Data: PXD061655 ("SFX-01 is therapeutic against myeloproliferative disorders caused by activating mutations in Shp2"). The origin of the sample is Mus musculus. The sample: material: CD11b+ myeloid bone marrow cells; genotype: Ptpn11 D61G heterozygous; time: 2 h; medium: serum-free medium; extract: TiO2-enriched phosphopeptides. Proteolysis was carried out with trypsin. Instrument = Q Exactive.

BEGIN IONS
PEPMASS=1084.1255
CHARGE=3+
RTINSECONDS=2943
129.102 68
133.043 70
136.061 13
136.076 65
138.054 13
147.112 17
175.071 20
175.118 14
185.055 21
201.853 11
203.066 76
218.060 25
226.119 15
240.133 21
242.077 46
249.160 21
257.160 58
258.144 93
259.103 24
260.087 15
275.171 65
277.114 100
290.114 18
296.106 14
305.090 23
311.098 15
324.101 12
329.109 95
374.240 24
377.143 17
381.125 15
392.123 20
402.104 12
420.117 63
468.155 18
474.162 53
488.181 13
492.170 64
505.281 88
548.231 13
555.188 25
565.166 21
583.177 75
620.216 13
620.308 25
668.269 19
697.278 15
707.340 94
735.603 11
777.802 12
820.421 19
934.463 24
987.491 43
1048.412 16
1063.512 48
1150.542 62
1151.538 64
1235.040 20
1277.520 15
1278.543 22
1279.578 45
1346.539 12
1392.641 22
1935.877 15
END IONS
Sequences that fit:
1) DSGC(cam)YISSENSDNGKEDLESENLSDMVQK, 99%
Modified residues: carbamidomethylation on C4
Elemental formula: C129H204N36O58S2
Theoretical neutral mass: 3249.3562 Da
Error: -0.5 ppm
Bond coverage: 16 of 28
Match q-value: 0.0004
Measured neutral mass: 3249.355 Da
Order taken from the database: D1-S2, I6-D12, N13-L18
Assignments: 129.10 (y1-H2O) | 133.04 (Imm-C(cam)) | 136.08 (Imm-Y) | 147.11 (y1) | 175.07 (a2) | 185.06 (b2-H2O) | 203.07 (b2) | 218.06 (internal GC(cam)) | 242.08 (b3-H2O) | 257.16 (y2-H2O) | 258.14 (y2-NH3) | 260.09 (b3) | 275.17 (y2) | 296.11 (internal C(cam)Y-CO) | 305.09 (internal SGC(cam)) | 324.10 (internal C(cam)Y) | 374.24 (y3) | 381.13 (internal GC(cam)Y) | 392.12 (a4) | 402.10 (b4-H2O) | 420.12 (b4) | 468.16 (internal SGC(cam)Y) | 505.28 (y4) | 555.19 (a5) | 565.17 (b5-H2O) | 583.18 (b5) | 620.31 (y5) | 707.34 (y6) | 820.42 (y7) | 934.46 (y8) | 1063.51 (y9) | 1150.54 (y10) | 1151.54 (y10+i) | 1279.58 (y11) | 1935.88 (y17)